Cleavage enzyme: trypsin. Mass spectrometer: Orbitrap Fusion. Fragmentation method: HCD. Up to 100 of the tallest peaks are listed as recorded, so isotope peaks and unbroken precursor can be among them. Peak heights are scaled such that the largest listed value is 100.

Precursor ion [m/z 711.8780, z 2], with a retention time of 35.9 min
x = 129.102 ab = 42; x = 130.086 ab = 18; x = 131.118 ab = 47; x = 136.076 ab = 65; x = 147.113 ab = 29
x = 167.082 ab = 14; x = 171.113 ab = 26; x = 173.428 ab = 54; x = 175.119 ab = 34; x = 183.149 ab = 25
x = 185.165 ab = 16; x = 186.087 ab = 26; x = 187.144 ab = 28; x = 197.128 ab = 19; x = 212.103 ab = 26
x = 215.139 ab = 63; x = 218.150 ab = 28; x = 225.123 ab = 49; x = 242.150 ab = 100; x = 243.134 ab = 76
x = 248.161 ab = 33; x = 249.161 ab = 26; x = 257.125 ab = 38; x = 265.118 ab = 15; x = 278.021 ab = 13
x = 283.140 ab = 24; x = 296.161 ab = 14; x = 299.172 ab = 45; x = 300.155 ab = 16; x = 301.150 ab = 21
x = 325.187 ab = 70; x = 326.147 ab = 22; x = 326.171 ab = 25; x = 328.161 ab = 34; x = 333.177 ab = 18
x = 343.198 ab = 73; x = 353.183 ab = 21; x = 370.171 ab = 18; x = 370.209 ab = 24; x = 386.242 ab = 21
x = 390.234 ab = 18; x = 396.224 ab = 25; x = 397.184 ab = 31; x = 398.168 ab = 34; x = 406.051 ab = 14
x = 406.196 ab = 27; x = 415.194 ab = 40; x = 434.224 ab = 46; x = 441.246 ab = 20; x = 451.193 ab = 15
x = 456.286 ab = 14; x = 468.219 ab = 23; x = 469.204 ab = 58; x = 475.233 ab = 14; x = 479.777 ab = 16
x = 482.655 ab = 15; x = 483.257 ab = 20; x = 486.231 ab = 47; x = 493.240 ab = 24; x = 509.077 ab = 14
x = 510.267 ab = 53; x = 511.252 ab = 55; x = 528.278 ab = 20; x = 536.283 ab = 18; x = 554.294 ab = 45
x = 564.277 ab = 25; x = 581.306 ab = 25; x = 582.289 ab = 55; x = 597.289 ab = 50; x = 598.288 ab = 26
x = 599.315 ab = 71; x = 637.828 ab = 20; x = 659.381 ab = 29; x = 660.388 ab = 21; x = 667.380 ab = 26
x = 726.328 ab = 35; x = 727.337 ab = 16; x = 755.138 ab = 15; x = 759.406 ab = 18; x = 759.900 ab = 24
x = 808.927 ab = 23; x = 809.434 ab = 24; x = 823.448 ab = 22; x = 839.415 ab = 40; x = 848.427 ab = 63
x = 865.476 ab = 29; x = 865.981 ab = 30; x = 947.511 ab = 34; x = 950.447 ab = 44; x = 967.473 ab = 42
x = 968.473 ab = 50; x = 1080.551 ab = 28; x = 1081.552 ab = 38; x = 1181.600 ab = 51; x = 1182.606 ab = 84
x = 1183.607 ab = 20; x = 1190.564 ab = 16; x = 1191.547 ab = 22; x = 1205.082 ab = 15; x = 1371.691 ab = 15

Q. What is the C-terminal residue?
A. Lysine, symbol K.

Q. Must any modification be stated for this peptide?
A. No modifications to list.

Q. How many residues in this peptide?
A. The peptide has 12 residues.

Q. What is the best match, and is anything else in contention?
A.
- IQTIQLEYTDAK | very strong, 99%

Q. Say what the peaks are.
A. y1-18 129.10, y1-17 130.09, imm. Y 136.08, y1 147.11, y2 218.15, b2-17 225.12, b2 242.15, b3-18 325.19, b3-17 326.17, y3 333.18, b3 343.20, internal LEY 406.20, y4 434.22, b4 456.29, y8-18^2 475.23, y5 597.29, y5+i 598.29, y6 726.33, y6+i 727.34, y7 839.42, y8-17 950.45, y8 967.47, y8+i 968.47, y9 1080.55, y9+i 1081.55, y10 1181.60